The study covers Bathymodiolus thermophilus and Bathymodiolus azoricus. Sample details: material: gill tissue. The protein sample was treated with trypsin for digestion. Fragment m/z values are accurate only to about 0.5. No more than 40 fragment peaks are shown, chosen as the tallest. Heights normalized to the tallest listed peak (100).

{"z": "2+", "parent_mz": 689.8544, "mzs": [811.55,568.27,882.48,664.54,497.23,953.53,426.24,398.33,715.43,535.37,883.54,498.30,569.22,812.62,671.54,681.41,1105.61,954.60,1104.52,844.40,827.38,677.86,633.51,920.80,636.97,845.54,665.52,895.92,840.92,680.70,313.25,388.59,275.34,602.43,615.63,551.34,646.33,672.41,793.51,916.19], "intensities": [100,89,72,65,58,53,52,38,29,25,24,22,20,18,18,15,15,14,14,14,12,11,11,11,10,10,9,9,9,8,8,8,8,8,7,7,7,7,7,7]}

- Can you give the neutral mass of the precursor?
  1377.694 Da, obtained as 2 × (m/z − 1.00728).

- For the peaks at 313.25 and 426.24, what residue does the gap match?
  Gap 112.99: leucine or isoleucine (L/I), residue mass 113.08.

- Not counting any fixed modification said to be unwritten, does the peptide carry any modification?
  Yes, record cyclisation to pyroglutamate on the N-terminus.

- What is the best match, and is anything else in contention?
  {"(pyro)-QSNIAAFEFIQK": "secure"}

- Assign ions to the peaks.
  y6 = 811.55, b6 = 568.27, y7 = 882.48, y5 = 664.54, b5 = 497.23, y8 = 953.53, b4 = 426.24, b7 = 715.43, y4 = 535.37, y7+i = 883.54, b5+i = 498.30, b6+i = 569.22, y6+i = 812.62, y8+i = 954.60, b10 = 1104.52, b8 = 844.40, b8-NH3 = 827.38, b8+i = 845.54, y5+i = 665.52, parent-H2O(2+) = 680.70, b3 = 313.25, y2 = 275.34, b6-NH3 = 551.34, y5-H2O = 646.33, y6-H2O = 793.51

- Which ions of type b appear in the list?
  b3, b4, b5, b6, b7, b8 and b10.

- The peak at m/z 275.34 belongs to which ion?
  Ion: y2. m/z: 275.34. Corresponds to the last 2 residues (QK), charge 1+.

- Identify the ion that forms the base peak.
  Assignment for m/z 811.55: y6, i.e. the last 6 residues (FEFIQK), charge 1+.

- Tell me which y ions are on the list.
  y2, y4, y5, y6, y7 and y8.